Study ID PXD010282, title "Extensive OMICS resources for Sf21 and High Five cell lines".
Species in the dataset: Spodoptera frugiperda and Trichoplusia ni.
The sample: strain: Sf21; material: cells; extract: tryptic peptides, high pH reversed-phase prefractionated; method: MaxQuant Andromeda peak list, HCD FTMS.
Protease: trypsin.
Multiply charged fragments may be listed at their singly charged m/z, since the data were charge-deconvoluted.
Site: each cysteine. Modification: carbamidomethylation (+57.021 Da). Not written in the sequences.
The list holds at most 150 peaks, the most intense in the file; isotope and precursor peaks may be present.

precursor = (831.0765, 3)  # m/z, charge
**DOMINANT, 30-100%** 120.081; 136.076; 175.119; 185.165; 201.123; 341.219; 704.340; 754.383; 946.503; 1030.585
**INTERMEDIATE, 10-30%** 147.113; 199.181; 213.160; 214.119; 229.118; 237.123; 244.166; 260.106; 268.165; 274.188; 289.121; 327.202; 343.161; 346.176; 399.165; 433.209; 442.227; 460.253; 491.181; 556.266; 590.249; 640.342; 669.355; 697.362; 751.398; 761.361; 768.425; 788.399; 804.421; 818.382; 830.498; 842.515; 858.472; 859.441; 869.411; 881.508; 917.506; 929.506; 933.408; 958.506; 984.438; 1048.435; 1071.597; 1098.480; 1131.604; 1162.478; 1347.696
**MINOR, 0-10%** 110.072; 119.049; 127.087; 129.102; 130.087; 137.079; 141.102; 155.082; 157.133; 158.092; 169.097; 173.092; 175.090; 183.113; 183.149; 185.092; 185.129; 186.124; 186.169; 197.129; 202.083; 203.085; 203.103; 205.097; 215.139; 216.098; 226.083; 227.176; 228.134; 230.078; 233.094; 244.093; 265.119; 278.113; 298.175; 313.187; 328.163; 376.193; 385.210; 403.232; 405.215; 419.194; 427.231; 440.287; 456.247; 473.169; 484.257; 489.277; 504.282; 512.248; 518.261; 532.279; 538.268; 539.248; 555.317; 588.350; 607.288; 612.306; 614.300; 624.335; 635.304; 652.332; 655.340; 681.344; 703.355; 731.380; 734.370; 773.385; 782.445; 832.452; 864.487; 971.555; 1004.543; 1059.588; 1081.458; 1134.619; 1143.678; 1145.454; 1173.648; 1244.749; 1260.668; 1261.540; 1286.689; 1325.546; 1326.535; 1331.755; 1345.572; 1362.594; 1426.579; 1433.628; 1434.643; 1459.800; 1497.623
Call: IVENVNVIIATYNDDGGPM[+15.9949]GEVR 99%
Elemental formula: C106H171N29O38S
Calculated monoisotopic mass: 2490.2061 Da
Intensity explained: 40%
Bond coverage: 20 of 22
Labelled peaks:
| m/z | ion |
|---|---|
| 175.119 | y1 |
| 274.188 | y2 |
| 403.232 | y3 |
| 460.253 | y4 |
| 607.288 | y5 |
| 704.340 | y6 |
| 761.361 | y7 |
| 818.382 | y8 |
| 933.408 | y9 |
| 1048.435 | y10 |
| 1162.478 | y11 |
| 1325.546 | y12 |
| 1426.579 | y13 |
| 1497.623 | y14 |
| 213.160 | b2 |
| 456.247 | b4 |
| 555.317 | b5 |
| 669.355 | b6 |
| 768.425 | b7 |
| 881.508 | b8 |
| 158.092 | y1-NH3 |
| 640.342 | y6-CH4SO |
| 697.362 | y7-CH4SO |
| 754.383 | y8-CH4SO |
| 869.411 | y9-CH4SO |
| 984.438 | y10-CH4SO |
| 1098.480 | y11-CH4SO |
| 1145.454 | y11-NH3 |
| 1261.540 | y12-CH4SO |
| 1362.594 | y13-CH4SO |
| 1433.628 | y14-CH4SO |
| 652.332 | b6-NH3 |
| 751.398 | b7-NH3 |
| 864.487 | b8-NH3 |
| 185.165 | a2 |
| 230.078 | int(DGG) |
| 313.187 | int(VNV) |
| 327.202 | int(NVI) |
| 328.163 | int(NVN) |
| 343.161 | int(VEN) |
| 427.231 | int(NVNV) |
| 440.287 | int(NVII) |
| 442.227 | int(VENV) |
| 136.076 | imm. Y |
| 137.079 | imm. Y isotope |
| 186.169 | a2 isotope |
| 1434.643 | y14-CH4SO isotope |